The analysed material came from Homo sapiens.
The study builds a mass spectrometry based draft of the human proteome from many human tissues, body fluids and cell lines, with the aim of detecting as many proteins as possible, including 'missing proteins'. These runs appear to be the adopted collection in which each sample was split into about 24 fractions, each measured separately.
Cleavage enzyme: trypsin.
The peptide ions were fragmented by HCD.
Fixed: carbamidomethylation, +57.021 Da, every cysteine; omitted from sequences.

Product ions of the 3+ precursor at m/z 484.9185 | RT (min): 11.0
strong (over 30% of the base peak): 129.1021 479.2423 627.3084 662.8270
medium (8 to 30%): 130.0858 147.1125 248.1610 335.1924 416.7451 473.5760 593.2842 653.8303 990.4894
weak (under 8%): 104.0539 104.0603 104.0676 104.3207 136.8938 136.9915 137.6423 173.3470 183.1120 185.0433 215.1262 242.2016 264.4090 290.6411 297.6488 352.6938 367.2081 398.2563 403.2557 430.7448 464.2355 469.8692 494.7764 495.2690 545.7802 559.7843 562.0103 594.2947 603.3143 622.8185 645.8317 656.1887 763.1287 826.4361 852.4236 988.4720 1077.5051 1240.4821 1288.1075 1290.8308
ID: KAYRNQVEESTK [0.99]
Error: -2.2 ppm
Matched intensity: 66%
Backbone bonds with an ion: 8 of 11
From protein: Sarcolemmal membrane-associated protein (SLMAP, Q14BN4)
Residues: 532-543
Taxon: Homo sapiens
Observed mass: 1451.734 Da
Order taken from the database: R4-V7
Peaks accounted for:
  129.1021 y(1)-H2O
  130.0858 y(1)-NH3
  147.1125 y(1)
  183.1120 b(2)-NH3
  248.1610 y(2)
  335.1924 y(3)
  430.7448 b(7)(2+)
  464.2355 y(4)
  479.2423 p-NH3(3+)
  495.2690 b(8)(2+)
  545.7802 y(9)(2+)
  559.7843 b(9)(2+)
  593.2842 y(5)
  594.2947 b(10)-H2O(2+)
  627.3084 y(10)(2+)
  653.8303 b(11)(2+)
  662.8270 y(11)(2+)